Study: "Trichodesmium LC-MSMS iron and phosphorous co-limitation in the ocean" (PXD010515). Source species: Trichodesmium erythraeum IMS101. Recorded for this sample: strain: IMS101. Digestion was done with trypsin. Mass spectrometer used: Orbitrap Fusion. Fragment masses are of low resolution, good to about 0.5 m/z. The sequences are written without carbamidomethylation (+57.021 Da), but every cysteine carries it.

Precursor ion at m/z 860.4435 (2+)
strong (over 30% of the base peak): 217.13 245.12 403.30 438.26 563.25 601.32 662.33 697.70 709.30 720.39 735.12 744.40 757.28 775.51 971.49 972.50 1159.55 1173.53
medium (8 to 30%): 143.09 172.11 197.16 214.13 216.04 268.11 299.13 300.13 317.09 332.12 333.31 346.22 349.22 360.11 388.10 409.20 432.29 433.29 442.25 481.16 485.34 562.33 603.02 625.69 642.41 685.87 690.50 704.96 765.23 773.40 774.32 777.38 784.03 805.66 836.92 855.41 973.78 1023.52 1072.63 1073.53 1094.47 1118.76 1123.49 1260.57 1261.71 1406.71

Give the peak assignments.
y4 346.22, y5 403.30, y6 563.25, y7 662.33, y8 775.51, y10 971.49, y11 1072.63, y12 1159.55, y13 1260.57, b2 245.12, b3 332.12, b4-H2O 442.25, a2 217.13, a4 432.29, y10 isotope 972.50, y11 isotope 1073.53, y13 isotope 1261.71

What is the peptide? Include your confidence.
MISQTSTPVIVCGAAGK [99%]

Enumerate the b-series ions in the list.
b2 and b3.

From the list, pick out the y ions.
y4, y5, y6, y7, y8, y10, y11, y12 and y13.

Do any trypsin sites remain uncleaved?
Zero missed sites.